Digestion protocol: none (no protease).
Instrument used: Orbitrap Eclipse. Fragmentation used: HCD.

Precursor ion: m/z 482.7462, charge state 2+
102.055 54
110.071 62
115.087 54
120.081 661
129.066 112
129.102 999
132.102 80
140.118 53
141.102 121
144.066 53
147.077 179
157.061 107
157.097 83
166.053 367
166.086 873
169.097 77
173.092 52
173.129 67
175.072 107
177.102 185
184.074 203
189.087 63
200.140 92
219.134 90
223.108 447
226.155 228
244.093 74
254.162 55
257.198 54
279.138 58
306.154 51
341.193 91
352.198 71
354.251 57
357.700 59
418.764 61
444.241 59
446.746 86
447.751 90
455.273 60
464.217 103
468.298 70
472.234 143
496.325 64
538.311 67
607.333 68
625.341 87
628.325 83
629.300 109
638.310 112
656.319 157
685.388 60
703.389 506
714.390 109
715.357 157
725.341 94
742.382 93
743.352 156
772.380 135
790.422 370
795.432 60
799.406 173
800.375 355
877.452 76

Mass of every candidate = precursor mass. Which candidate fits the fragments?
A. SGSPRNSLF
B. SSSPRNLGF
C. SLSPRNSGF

B, which is SSSPRNLGF. Matched b and y ions by option: 3 for A, 10 for B and 5 for C.

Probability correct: 99%
Ion assignments: 120.08: Imm-F; 147.08: a2; 157.06: b2-H2O; 166.09: y1; 175.07: b2; 223.11: y2; 244.09: b3-H2O; 352.20: y6 2+; 538.31: int(PRNLG); 629.30: b6; 703.39: y6; 714.39: a7; 742.38: b7; 790.42: y7; 799.41: b8; 877.45: y8
Probable second peptide in the scan: SPRMPSSGF (2+, m/z 483.23): 341.19: b3; 472.23: b4; 656.32: b6; 743.35: b7; 800.38: b8